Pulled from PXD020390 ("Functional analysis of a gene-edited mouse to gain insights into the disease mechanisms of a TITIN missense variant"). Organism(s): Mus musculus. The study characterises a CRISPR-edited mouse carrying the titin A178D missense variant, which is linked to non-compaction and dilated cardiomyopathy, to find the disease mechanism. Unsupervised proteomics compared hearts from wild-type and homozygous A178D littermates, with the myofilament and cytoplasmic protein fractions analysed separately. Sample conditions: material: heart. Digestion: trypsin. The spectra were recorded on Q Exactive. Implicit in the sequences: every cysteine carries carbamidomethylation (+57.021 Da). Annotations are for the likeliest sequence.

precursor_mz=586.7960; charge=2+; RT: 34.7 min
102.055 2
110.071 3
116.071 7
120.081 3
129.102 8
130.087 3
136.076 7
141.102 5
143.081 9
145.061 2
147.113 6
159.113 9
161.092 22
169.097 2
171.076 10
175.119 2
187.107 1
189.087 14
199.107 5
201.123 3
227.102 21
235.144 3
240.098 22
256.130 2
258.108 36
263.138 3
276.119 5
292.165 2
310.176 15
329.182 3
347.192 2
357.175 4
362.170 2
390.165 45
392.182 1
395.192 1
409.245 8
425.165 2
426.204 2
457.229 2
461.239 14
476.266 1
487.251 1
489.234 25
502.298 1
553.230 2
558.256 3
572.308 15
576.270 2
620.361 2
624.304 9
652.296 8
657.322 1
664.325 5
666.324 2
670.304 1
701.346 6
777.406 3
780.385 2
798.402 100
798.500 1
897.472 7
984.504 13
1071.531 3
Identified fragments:
  147.11 y1
  310.18 y2
  409.25 y3
  572.31 y4
  701.35 y5
  798.40 y6
  897.47 y7
  984.50 y8
  1071.53 y9
  189.09 b2
  276.12 b3
  129.10 y1-H2O
  130.09 y1-NH3
  292.17 y2-H2O
  780.39 y6-H2O
  171.08 b2-H2O
  258.11 b3-H2O
  357.18 b4-H2O
  161.09 a2
  159.11 internal SV-CO
  169.10 internal SV-H2O
  187.11 internal SV
  199.11 internal PE-CO
  227.10 internal PE
  235.14 internal YV-CO
  263.14 internal YV
  390.17 internal PEY
  392.18 internal EYV
  426.20 internal YVY
  489.23 internal VPEY
  652.30 internal PEYVY
  102.06 imm E
  136.08 imm Y
Top hit: TSSVPEYVYK (prob. 99%)
Modifications: none; Elemental formula: C54H81N11O18; Theoretical neutral mass: 1171.5761 Da; Precursor error: +1.1 ppm; Matched intensity: 78%; Protein match: Plakophilin-2 (Pkp2, Q9CQ73); Residues: 80-89; Species: Mus musculus; Order taken from the database: none